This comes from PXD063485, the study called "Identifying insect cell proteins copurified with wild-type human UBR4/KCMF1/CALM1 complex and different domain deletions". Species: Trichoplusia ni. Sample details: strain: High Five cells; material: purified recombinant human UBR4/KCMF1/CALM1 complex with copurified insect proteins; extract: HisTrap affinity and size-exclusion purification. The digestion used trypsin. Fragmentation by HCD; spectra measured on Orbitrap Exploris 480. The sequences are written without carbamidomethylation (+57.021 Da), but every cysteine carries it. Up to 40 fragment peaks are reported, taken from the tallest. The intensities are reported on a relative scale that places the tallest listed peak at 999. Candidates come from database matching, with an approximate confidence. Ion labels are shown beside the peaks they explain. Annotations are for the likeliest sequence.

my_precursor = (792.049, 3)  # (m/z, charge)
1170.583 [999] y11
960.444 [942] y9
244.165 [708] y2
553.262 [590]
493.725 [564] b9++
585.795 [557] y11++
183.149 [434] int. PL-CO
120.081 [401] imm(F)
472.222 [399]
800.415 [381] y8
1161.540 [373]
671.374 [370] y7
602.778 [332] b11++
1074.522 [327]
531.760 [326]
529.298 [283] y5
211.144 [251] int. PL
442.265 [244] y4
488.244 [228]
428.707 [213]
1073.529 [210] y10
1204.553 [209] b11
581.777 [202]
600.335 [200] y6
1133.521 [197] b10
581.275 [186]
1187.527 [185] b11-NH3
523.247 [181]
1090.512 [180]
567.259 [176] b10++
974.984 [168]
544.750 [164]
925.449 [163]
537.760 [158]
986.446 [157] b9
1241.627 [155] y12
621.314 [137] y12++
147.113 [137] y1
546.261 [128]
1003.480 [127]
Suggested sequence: (carb)-SPLHEHANGFAPLCEAASPTPK (confidence 0.30); another sequence or form (confidence 0.70)